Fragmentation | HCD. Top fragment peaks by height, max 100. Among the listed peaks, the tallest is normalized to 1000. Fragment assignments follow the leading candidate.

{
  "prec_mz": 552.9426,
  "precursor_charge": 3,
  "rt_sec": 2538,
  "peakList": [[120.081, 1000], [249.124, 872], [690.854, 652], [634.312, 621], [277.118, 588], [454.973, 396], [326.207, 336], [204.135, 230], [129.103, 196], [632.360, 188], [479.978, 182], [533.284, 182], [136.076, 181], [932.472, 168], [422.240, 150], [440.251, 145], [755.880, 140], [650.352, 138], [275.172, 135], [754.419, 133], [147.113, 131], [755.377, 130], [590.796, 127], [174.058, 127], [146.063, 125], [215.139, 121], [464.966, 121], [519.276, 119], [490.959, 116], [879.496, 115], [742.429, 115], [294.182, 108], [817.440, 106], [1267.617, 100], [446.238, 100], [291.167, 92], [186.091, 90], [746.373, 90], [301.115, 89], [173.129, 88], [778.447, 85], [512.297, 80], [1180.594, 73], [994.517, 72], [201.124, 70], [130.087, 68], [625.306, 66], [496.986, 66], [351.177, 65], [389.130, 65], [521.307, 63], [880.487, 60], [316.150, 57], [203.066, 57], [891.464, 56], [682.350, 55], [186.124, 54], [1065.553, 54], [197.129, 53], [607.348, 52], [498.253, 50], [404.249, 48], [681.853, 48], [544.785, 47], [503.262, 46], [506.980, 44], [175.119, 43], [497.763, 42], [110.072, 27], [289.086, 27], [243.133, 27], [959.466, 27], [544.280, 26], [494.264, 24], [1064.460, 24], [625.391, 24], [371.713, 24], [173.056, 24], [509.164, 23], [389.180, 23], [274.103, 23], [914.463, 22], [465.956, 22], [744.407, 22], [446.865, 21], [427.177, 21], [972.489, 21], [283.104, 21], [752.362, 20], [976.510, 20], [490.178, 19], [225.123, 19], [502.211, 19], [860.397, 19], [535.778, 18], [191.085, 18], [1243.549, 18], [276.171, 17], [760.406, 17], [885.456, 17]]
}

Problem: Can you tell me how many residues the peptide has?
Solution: Its length is 15 residues.

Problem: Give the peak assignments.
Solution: 147.113 -> y1 +K, 204.135 -> y2 +G, 275.172 -> y3 +A, 422.240 -> y4 +F, 521.307 -> y5 +V, 650.352 -> y6 +E, 778.447 -> y7 +K, 879.496 -> y8 +T, 440.251 -> y8^2, 994.517 -> y9 +D, 497.763 -> y9^2, 1065.553 -> y10 +A, 533.284 -> y10^2, 1180.594 -> y11 +D, 590.796 -> y11^2, 1267.617 -> y12 +S, 634.312 -> y12^2, 690.854 -> y13^2 +I, 755.377 -> y14^2 +E, 277.118 -> b2 +FE, 129.103 -> y1-H2O, 130.087 -> y1-NH3, 186.124 -> y2-H2O, 976.510 -> y9-H2O, 625.306 -> y12-H2O^2, 681.853 -> y13-H2O^2, 746.373 -> y14-H2O^2, 249.124 -> a2, 173.129 -> int IS-CO, 201.124 -> int IS, 203.066 -> int SD, 215.139 -> int EI-CO, 225.123 -> int EI-H2O, 243.133 -> int EI, 274.103 -> int SDA, 316.150 -> int ISD, 389.130 -> int SDAD, 120.081 -> imm(F), 682.350 -> y13-H2O^2 isotope, 755.880 -> y14^2 isotope

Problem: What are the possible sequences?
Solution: FEISDADTKEVFAGK
Estimated confidence: firm, 99%

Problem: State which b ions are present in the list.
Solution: b2.

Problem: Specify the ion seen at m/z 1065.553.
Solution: The signal at m/z 1065.553 corresponds to y10, namely the last 10 residues (ADTKEVFAGK), charge 1+.

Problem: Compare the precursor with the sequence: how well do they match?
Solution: Taking 552.9420 as the calculated m/z, the error equals +1.0 ppm.